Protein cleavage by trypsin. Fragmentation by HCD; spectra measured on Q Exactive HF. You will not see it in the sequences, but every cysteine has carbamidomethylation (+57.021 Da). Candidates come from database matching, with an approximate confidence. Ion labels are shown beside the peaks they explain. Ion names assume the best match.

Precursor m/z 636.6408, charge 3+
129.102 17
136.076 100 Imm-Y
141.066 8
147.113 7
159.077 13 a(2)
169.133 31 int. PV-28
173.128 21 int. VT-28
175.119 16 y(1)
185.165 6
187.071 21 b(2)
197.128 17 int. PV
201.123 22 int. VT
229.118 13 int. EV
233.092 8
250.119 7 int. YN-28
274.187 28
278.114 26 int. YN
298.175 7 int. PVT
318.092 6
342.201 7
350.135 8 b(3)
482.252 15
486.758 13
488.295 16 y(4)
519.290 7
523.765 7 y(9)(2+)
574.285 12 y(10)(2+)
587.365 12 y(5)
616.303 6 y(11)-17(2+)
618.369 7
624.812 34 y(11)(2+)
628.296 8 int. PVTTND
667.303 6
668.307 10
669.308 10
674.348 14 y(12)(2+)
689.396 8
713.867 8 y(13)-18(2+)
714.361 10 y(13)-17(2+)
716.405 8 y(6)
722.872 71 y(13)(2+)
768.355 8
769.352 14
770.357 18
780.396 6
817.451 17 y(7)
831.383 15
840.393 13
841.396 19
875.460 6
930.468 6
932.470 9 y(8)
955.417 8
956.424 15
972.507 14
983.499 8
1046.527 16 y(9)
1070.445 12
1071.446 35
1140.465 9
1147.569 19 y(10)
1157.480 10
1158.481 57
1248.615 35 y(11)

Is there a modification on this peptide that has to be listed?
No, none to report.

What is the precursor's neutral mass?
1906.901 Da [(m/z − 1.00728) × 3].

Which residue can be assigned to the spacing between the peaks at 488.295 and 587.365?
A residue mass of 99.068, that of valine (V), matches the observed gap of 99.070.

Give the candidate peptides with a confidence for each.
GEYNPVTTNDTEVGKQR (99%)